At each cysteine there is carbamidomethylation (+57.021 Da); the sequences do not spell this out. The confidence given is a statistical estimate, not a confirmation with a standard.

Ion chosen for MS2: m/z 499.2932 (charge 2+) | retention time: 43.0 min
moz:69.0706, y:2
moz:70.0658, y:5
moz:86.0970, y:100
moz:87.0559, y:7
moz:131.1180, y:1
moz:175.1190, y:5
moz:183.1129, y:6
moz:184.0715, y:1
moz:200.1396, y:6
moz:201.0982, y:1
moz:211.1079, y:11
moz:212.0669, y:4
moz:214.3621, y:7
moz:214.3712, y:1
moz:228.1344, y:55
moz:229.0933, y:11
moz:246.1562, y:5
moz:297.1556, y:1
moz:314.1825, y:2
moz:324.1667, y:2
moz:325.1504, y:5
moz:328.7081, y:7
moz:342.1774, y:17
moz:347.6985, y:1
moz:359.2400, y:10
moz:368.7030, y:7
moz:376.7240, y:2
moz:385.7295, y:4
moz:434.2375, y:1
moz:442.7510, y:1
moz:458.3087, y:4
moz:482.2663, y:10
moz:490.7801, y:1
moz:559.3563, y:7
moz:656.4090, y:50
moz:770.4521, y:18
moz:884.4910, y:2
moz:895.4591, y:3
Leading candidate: INNPTVLAR
Posterior probability: 0.99
PTMs: none; Formula: C43H76N14O13; Precursor mass error: +0.2 ppm; Share of listed intensity explained: 88%; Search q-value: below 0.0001; Measured neutral mass: 996.572 Da; Residues the ladder does not order: none
Explained peaks: imm. P (70.0658) | imm. L/I (86.0970) | imm. N (87.0559) | y1 (175.1190) | a2 (200.1396) | internal-NN-CO (201.0982) | b2-NH3 (211.1079) | b2 (228.1344) | internal-NN (229.0933) | y2 (246.1562) | a3 (314.1825) | b3-H2O (324.1667) | b3-NH3 (325.1504) | y6++ (328.7081) | b3 (342.1774) | y3 (359.2400) | y7-H2O++ (376.7240) | y7++ (385.7295) | y8-NH3++ (434.2375) | y8++ (442.7510) | y4 (458.3087) | precursor-NH3++ (490.7801) | y5 (559.3563) | y6 (656.4090) | y7 (770.4521) | y8 (884.4910)

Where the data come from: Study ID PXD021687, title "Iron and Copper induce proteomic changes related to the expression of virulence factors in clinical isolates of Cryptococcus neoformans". The sample derives from Cryptococcus neoformans VNI. Cells were broken by bead beating in lysis buffer and the cytoplasmic extract was cleaned on a concentrator gel. Proteins were reduced, alkylated and digested in-gel with trypsin. Label-free nanoLC-MS/MS was run on an EASY-nLC1000 with a Q Exactive HF. Sample conditions: strain: clinical isolate 2807 (VNI); material: cytoplasmic protein extract of yeast cells; medium: minimal medium. Proteins were subjected to digestion with trypsin. For these measurements the instrument was Q Exactive HF.